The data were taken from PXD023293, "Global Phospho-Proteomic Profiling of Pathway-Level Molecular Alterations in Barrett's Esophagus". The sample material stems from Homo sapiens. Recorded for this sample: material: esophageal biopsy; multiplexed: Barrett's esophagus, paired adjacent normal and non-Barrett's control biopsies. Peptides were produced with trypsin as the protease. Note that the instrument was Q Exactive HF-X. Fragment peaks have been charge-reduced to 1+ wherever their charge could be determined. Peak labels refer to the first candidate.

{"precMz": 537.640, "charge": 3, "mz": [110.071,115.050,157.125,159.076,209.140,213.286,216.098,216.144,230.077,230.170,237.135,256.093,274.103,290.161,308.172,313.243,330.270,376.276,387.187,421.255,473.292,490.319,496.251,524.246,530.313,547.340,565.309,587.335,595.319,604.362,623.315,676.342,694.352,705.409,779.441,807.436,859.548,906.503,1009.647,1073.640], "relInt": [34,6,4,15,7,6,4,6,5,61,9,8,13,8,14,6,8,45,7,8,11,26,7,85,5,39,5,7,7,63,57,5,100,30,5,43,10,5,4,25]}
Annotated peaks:
110.07,imm H
115.05,int(GG)
159.08,int(TG)
209.14,int(HV-28)
216.10,int(TGG)
230.17,cleaved tag
237.14,int(HV)
256.09,b3-18
274.10,b3
308.17,int(GIH)
376.28,y1
387.19,b4
421.26,int(IHVA)
473.29,y2-17
490.32,y2
496.25,a5
524.25,b5
530.31,y3-17
547.34,y3
587.34,y4-17
595.32,a6
604.36,y4
623.32,b6
676.34,b7-18
694.35,b7
705.41,y5
779.44,a8
807.44,b8
906.50,b9
Hits:
1. [Acetyl]-SSGIHVALVTGGNK[TMT6plex]: 99%
PTMs: acetylation on the N-terminus and a TMT 6/10/11-plex tag on K14
Intensity explained: 89%
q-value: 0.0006
Protein: Carbonyl reductase [NADPH] 1 (CBR1, P16152)
Organism: Homo sapiens
Observed mass: 1609.898 Da
Residues the ladder does not order: S1-G3